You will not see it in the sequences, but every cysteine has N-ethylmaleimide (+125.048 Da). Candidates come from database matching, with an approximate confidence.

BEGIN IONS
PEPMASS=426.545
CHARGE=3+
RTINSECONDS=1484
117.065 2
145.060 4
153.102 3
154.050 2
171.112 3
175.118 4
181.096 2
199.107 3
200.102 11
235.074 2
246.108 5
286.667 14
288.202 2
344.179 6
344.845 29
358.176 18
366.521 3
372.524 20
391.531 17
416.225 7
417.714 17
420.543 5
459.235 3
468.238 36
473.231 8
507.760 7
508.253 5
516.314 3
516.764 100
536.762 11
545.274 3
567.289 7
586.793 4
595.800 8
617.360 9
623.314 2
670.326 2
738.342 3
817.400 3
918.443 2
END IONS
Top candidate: SGTPTFDRPGSR
Reliability: very strong, 99%
Modifications: none
Molecular formula: C53H84N18O19
Calculated monoisotopic mass: 1276.6160 Da
Bond coverage: 9 of 11
Protein match: BY PROTMAP: gi|472587622|gb|EMS25118.1| kinesin family member 4/7/21/27 [Rhodosporidium toruloides NP11] gi|647398671|emb|CDR42794.1| RHTO0S07e04192g1_1 [Rhodosporidium toruloides] (FGENESH: predicted gene_7.112, A0A0K3CKY8)
Protein positions: 317-328
Residues the ladder does not order: P9-S11
Ion assignments: 117.065 is a2 | 145.060 is b2 | 171.112 is internal TP-CO | 175.118 is y1 | 181.096 is internal TP-H2O | 199.107 is internal TP | 200.102 is y4-NH3++ | 246.108 is b3 | 286.667 is y5++ | 344.179 is y6++ | 344.845 is y9+++ | 416.225 is y4 | 417.714 is y7++ | 420.543 is parent-H2O+++ | 459.235 is y8-H2O++ | 468.238 is y8++ | 507.760 is y9-H2O++ | 508.253 is y9-NH3++ | 516.764 is y9++ | 567.289 is y10++ | 586.793 is y11-H2O++ | 595.800 is y11++ | 670.326 is y6-NH3 | 817.400 is y7-NH3 | 918.443 is y8-NH3

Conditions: Organisms in this study: Yarrowia lipolytica and Rhodotorula toruloides. Conditions of this sample: strain: IFO0880; material: cells; method: label-free data-dependent acquisition, Orbitrap Fusion Lumos. The protease here was trypsin. Method used for fragmentation: HCD.